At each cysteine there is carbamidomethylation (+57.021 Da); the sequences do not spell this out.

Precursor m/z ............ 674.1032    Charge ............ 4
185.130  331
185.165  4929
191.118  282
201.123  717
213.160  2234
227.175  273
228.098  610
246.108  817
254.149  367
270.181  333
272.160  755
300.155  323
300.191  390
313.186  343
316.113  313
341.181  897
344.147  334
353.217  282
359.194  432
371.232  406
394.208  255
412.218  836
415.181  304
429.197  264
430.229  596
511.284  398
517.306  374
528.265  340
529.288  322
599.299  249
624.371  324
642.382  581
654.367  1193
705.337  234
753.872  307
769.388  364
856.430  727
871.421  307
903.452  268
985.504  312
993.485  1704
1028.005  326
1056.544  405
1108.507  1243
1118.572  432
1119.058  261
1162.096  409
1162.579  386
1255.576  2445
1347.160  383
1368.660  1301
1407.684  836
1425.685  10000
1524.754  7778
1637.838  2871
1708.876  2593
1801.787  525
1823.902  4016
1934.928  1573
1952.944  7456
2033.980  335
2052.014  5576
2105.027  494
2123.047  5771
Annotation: 517.31 is y4, 654.37 is y5, 769.39 is y6, 856.43 is y7, 993.49 is y8, 1108.51 is y9, 1255.58 is y10, 1368.66 is y11, 1425.69 is y12, 1524.75 is y13, 1637.84 is y14, 1708.88 is y15, 1823.90 is y16, 1952.94 is y17, 2052.01 is y18, 2123.05 is y19, 1118.57 is y20²⁺, 1162.10 is y21²⁺, 213.16 is b2, 300.19 is b3, 371.23 is b4, 642.38 is b7, 1407.68 is y12-H2O, 753.87 is y13-H2O²⁺, 903.45 is y16-H2O²⁺, 1934.93 is y17-H2O, 2105.03 is y19-H2O, 353.22 is b4-H2O, 624.37 is b7-H2O, 185.17 is a2, 185.13 is internal LA, 201.12 is internal SL, 228.10 is internal SAS-H2O, 246.11 is internal SAS, 254.15 is internal ASL-H2O, 270.18 is internal LVG, 272.16 is internal ASL, 300.16 is internal AVE, 316.11 is internal EDA, 344.15 is internal VED, 359.19 is internal SASL, 415.18 is internal AVED, 429.20 is internal EDAL
Assignment: LVSASLAVEDALVGLFDHSDHTLQR (prob. 0.99)
Mods: none; Molecular formula: C118H189N33O39; Calculated mass: 2692.3820 Da; Share of listed intensity explained: 90%; Precursor neutral mass: 2692.384 Da; Termini: one end was not made by the enzyme

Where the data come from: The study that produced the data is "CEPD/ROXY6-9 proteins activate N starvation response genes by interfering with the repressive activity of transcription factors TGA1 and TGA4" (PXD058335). The origin of the sample is Arabidopsis thaliana. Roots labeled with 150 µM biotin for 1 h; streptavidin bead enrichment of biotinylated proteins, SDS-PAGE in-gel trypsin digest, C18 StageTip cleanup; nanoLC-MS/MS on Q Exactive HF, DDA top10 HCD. The sample: strain: Col-0; material: root; treatment: biotin 150 µM, 1 h; extract: streptavidin pull-down of biotinylated proteins. Cleavage enzyme: trypsin. Source instrument: Q Exactive HF. Fragment m/z values are singly charged equivalents where a charge could be assigned, and as recorded otherwise.